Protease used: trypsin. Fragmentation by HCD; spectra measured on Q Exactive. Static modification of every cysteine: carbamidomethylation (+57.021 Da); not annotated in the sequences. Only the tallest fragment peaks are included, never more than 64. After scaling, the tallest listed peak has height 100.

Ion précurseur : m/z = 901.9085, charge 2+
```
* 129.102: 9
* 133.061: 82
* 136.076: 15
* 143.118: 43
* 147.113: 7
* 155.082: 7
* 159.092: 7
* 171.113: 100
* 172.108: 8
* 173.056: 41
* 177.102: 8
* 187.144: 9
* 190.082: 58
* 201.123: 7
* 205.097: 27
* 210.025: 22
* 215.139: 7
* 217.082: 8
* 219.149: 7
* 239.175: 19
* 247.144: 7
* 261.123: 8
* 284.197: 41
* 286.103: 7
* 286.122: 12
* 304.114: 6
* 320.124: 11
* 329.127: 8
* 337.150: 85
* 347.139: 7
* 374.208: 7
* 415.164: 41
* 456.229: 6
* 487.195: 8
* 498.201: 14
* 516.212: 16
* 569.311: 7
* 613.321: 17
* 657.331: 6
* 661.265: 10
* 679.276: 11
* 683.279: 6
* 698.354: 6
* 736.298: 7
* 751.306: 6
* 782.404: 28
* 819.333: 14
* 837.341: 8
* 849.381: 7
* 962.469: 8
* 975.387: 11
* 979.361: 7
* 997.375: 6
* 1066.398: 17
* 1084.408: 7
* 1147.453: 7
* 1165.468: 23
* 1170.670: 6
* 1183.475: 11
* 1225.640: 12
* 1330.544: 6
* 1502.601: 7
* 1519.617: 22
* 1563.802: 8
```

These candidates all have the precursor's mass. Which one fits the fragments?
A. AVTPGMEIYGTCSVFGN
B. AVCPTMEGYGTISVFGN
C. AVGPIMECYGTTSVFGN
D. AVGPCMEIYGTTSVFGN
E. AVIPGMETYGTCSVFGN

Option: E; peptide: AVIPGMETYGTCSVFGN. Matched b and y ion counts: 6 for A, 4 for B, 6 for C, 4 for D and 10 for E.

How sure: very high, 99%
Matched peaks: 133.061 y1; 190.082 y2; 337.150 y3; 683.279 y6; 1519.617 y14; 171.113 b2; 284.197 b3; 569.311 b6; 698.354 b7; 962.469 b9; 173.056 y2-NH3; 320.124 y3-NH3; 1502.601 y14-NH3; 143.118 a2; 155.082 PG internal; 177.102 FG-CO internal; 205.097 FG internal; 219.149 VF-CO internal; 247.144 VF internal; 286.122 PGM internal; 329.127 CSV-H2O internal; 347.139 CSV internal; 415.164 PGME internal; 516.212 PGMET internal; 679.276 PGMETY internal; 136.076 imm(Y)